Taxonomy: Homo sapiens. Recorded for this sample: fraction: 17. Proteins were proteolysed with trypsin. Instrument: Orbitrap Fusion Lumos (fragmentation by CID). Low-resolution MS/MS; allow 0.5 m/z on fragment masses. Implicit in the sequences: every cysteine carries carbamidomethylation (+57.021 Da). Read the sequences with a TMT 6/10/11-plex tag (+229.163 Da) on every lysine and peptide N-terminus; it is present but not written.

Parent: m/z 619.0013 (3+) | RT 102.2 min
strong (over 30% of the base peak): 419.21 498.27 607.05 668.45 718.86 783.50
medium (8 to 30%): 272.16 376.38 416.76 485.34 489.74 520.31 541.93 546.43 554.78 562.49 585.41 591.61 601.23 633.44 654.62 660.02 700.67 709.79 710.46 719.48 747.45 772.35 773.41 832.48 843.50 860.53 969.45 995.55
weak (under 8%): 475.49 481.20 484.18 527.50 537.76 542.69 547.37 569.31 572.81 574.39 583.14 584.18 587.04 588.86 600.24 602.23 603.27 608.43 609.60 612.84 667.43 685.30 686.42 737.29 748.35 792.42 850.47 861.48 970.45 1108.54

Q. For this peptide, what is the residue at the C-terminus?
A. Arginine, written R.

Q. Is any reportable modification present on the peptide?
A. No modification to report.

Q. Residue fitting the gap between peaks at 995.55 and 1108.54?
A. The step is 112.99; leucine or isoleucine (L/I) has residue mass 113.08 and matches it.

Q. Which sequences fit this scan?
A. SSISNNYLNLTFPR
Reliability: 99%

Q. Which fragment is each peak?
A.
* 272.16 = y2
* 416.76 = b6^2
* 419.21 = y3
* 498.27 = b7^2
* 520.31 = y4
* 554.78 = b8^2
* 569.31 = y9^2
* 633.44 = y5
* 668.45 = b10^2
* 718.86 = b11^2
* 747.45 = y6
* 748.35 = y6+i
* 783.50 = b12-18^2
* 792.42 = b12^2
* 832.48 = b6
* 843.50 = y7-17
* 860.53 = y7
* 861.48 = y7+i
* 995.55 = b7
* 1108.54 = b8